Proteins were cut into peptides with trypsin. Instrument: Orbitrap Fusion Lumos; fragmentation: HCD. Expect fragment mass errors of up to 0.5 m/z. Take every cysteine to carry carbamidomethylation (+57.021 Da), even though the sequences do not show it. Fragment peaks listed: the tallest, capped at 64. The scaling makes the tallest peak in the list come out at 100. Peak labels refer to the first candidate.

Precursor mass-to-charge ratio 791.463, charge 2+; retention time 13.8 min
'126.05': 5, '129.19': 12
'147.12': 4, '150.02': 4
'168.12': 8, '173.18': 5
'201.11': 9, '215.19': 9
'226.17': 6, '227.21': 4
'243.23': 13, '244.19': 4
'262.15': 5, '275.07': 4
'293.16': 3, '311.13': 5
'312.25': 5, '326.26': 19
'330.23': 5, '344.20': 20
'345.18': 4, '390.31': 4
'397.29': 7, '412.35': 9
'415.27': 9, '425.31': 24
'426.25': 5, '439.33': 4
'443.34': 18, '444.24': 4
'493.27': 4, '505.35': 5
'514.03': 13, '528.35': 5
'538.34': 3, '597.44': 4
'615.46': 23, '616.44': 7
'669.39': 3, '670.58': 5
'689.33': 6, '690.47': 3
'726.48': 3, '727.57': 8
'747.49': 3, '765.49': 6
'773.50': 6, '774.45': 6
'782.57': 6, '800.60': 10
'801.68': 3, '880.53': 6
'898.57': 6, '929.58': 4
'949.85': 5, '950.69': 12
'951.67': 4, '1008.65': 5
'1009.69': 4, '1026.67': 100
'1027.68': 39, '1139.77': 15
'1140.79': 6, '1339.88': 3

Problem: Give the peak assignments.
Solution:
m/z 1026.67: y9
m/z 1027.68: y9 13C
m/z 425.31: b4-18
m/z 615.46: y5
m/z 344.20: b3
m/z 326.26: b3-18
m/z 443.34: b4
m/z 1139.77: y10
m/z 243.23: b2
m/z 514.03: y9^2+
m/z 950.69: b9-17
m/z 129.19: y1-18
m/z 800.60: y7
m/z 415.27: a4
m/z 215.19: a2
m/z 616.44: y5 13C
m/z 1140.79: y10 13C
m/z 1008.65: y9-18
m/z 528.35: a5
m/z 670.58: y12^2+
m/z 262.15: y2
m/z 951.67: b9-17 13C
m/z 390.31: y3
m/z 929.58: y8
m/z 444.24: b4 13C
m/z 147.12: y1
m/z 597.44: y5-18
m/z 538.34: b5-18
m/z 1339.88: y12
m/z 801.68: y7 13C

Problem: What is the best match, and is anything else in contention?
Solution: LETVIPEGKPKKDK
Assignment confidence: secure, 99%